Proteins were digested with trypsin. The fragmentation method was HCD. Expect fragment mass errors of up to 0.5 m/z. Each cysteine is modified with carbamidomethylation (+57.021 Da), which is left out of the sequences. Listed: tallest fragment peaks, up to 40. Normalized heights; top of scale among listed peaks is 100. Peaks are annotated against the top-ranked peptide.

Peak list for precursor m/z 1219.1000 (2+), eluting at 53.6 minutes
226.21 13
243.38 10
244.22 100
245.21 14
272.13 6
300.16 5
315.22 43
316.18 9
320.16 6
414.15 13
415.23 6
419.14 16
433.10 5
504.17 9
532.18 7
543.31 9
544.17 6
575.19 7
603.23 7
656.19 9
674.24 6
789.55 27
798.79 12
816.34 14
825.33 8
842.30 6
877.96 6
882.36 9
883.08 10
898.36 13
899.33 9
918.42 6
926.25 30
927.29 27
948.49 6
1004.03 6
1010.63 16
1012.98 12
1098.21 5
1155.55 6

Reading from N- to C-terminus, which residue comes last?
Lysine, K.

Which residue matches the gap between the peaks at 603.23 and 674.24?
They sit 71.01 apart, and that matches alanine (A) (residue mass 71.04).

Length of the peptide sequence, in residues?
A total of 23 residues.

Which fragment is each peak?
226.21 (y2-H2O+), 244.22 (y2+), 315.22 (y3+), 414.15 (y4+), 419.14 (b4+), 504.17 (a5+), 532.18 (b5+), 543.31 (y5+), 575.19 (a6+), 603.23 (b6+), 656.19 (y6+ or b7-H2O+), 674.24 (b7+), 789.55 (b8+ or b16-H2O++), 842.30 (y7+), 882.36 (y16++ or b17-H2O++), 898.36 (a9+), 926.25 (b9+)

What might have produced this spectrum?
* VGFDIAADHPMGPEASWLEVAPK, probability 99%

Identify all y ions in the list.
y2, y3, y4, y5 and y7.

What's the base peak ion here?
The annotation at m/z 244.22 is y2+, which stands for the last 2 residues (PK), charge 1+.

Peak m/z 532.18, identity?
The m/z 532.18 peak is b5+, meaning the first 5 residues (VGFDI), charge 1+.